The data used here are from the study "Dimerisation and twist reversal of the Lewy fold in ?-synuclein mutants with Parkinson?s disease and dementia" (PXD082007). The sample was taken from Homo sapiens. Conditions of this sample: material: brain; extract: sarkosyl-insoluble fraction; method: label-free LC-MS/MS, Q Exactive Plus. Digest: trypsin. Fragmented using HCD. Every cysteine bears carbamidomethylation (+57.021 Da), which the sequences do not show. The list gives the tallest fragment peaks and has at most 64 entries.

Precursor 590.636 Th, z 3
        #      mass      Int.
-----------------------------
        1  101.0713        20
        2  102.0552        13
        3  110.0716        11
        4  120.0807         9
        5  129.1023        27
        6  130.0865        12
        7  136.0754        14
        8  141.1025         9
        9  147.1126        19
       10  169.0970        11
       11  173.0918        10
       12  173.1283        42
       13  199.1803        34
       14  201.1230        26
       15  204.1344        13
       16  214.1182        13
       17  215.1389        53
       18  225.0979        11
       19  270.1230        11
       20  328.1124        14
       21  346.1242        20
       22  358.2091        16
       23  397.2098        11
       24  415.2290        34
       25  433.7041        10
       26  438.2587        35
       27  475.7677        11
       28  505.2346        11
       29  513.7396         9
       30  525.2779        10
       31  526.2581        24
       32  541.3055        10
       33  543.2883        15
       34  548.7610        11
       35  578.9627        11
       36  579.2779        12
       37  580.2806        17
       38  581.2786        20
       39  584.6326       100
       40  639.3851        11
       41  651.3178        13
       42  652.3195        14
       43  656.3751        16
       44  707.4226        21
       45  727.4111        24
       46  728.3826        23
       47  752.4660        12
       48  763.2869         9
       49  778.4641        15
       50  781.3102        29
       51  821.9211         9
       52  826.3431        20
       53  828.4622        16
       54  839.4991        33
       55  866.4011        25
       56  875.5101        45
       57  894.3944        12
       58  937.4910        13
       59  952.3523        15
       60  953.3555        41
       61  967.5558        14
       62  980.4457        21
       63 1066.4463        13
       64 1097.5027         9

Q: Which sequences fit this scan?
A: QWEERNVTAIQGPGGK (prob. 0.99)

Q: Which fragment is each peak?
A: 147.1126 y1 +K, 204.1344 y2 +G, 358.2091 y4 +PG, 415.2290 y5 +G, 543.2883 y6 +Q, 656.3751 y7 +I, 727.4111 y8 +A, 828.4622 y9 +T, 728.3826 y14^2, 129.1023 y1-18, 130.0865 y1-17, 526.2581 y6-17, 826.3431 b6-17, 513.7396 b8-17^2, 1097.5027 b9-17, 548.7610 b9-18^2, 101.0713 a1, 584.6326 prec-18^3, 102.0552 Imm-E

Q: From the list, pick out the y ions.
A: y1, y2, y4, y5, y6, y7, y8, y9 and y14.

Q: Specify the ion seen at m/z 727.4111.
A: m/z 727.4111, ion y8, the last 8 residues (AIQGPGGK), charge 1+.